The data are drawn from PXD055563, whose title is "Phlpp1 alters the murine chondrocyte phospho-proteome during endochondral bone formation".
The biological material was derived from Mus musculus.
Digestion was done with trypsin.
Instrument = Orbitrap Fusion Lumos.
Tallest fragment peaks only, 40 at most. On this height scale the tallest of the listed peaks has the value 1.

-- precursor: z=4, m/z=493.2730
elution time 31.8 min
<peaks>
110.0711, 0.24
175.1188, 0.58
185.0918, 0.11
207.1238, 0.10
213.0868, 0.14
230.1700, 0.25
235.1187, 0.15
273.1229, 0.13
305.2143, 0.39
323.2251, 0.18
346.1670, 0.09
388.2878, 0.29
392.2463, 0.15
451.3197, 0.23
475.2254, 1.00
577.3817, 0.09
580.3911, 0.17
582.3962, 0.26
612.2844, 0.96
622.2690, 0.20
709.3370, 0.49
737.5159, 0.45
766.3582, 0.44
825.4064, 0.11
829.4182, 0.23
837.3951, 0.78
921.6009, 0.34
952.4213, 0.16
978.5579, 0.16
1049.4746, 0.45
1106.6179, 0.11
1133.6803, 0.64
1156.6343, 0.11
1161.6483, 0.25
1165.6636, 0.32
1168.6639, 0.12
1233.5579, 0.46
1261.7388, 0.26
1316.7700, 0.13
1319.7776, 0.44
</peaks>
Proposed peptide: (tmtpro)-K(tmtpro)PSPDAGPHGQDR (confident)
Elemental formula: C72[13C]14H138N22[15N]4O26 | Monoisotopic mass: 1969.0627 Da | Precursor error: +0.1 ppm | Share of listed intensity explained: 68% | Taxon: Mus musculus | Neutral mass: 1969.063 Da
Assigned peaks: 175.12 -> y1 | 475.23 -> y4 | 612.28 -> y5 | 709.34 -> y6 | 766.36 -> y7 | 837.40 -> y8 | 952.42 -> y9 | 1049.47 -> y10 | 1233.56 -> y12 | 737.52 -> b1 | 921.60 -> b3 | 1133.68 -> b5 | 1261.74 -> b7 | 346.17 -> y6-H2O++ | 185.09 -> internal PS | 207.12 -> internal PH-CO | 213.09 -> internal PD | 235.12 -> internal PH | 110.07 -> imm H | 305.21 -> tag ion